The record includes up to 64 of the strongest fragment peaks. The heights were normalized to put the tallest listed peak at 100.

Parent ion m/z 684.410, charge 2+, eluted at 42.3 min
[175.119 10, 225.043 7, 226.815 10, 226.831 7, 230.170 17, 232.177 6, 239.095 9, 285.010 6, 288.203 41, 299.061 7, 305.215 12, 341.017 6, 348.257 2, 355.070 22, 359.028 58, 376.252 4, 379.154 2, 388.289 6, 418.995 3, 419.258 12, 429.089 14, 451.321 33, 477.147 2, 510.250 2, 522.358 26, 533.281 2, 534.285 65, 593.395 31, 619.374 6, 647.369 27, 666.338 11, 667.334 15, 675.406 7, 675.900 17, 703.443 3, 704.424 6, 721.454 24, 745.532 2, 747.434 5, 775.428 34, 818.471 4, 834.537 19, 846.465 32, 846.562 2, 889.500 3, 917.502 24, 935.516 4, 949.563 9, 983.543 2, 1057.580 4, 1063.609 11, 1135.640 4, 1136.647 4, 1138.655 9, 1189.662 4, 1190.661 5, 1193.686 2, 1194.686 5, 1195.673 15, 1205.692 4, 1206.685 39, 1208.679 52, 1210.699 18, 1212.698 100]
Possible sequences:
1. [TMTpro]-NDIQAAK[TMTpro] 0.99
Molecular formula: C47[13C]14H104N12[15N]4O18 | Calculated mass: 1366.8066 Da | Intensity explained: 41% | Bonds covered: 6 of 6 | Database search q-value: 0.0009 | Measured neutral mass: 1366.805 Da | Order taken from the database: none
Fragment matches: {"y1": 451.32, "y2": 522.36, "y3": 593.40, "y4": 721.45, "y5": 834.54, "y6": 949.56, "b1": 419.26, "b2": 534.29, "b3": 647.37, "b4": 775.43, "b5": 846.47, "b6": 917.50, "y4-H2O": 703.44, "y4-NH3": 704.42, "a3": 619.37, "a4": 747.43, "a5": 818.47, "precursor-H2O++": 675.41, "precursor-NH3++": 675.90, "cleaved tag": 305.22}

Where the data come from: The peptides come from proteins digested with trypsin. The peptides were measured on Orbitrap Fusion Lumos.